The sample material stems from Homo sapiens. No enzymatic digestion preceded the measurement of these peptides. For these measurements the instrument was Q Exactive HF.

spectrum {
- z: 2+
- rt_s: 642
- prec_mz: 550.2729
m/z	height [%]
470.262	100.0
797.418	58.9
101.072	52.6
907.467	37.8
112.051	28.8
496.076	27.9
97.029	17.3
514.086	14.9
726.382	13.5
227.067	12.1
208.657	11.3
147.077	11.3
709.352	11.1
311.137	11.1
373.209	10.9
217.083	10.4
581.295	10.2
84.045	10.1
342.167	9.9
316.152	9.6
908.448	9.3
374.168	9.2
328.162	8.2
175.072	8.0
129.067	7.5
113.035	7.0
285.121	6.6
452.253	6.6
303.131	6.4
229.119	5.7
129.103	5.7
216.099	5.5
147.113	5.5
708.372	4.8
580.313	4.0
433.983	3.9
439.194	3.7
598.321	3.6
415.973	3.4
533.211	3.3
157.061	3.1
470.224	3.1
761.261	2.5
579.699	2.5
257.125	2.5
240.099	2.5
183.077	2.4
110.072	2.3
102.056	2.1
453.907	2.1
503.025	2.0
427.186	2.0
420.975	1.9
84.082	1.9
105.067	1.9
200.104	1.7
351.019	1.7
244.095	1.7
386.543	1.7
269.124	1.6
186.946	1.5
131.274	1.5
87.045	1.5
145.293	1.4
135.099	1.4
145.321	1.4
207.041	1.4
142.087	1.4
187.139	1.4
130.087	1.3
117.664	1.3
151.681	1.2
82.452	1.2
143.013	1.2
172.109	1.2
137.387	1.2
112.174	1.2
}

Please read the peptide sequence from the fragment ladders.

The precursor at m/z 550.2729, charge 2+, has a neutral mass of 1098.531 Da.

Beginning at water plus a proton (19.018), read the y ions from the C-terminus:
y1 147.113: +128.095 = K
y3 373.209: +226.096 = a gap that may be E + P (this step gives no order)
y4 470.262: +97.053 = P
y5 598.321: +128.059 = Q
y6 726.382: +128.061 = Q
y7 797.418: +71.036 = A
From the last y ion to the whole peptide (MH+): 302.12 = a gap (residues unknown)

For the b series, read from the N-terminus and start from a proton (1.007):
b2 175.072: +174.065 = a gap that may be A + C, or S + S (this step gives no order)
b3 303.131: +128.059 = Q
b4 374.168: +71.037 = A

Sequence with mass gaps: [gap 174.065]QAQQP[gap 226.096]K.

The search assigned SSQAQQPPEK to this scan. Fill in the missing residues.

174.065: SS, 174.064 by calculation
226.096: PE, 226.095 by calculation
The whole peptide comes to 1098.531 Da, against 1098.531 measured.

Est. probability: 99%
Peak annotations:
ion	m/z
Imm-E-H2O	84.045
Imm-K-NH3	84.082
Imm-Q	101.072
Imm-E	102.056
y1-H2O	129.103
y1-NH3	130.087
a2	147.077
y1	147.113
b2-H2O	157.061
internal QA-CO	172.109
b2	175.072
internal QA	200.104
internal SQ	216.099
internal QQ	257.125
b3-H2O	285.121
b3	303.131
internal QAQ	328.162
y3	373.209
b4	374.168
y4-H2O	452.253
y4	470.262
y5-H2O	580.313
y5-NH3	581.295
y5	598.321
y6-H2O	708.372
y6-NH3	709.352
y6	726.382
y7	797.418
y8-H2O	907.467
y8-NH3	908.448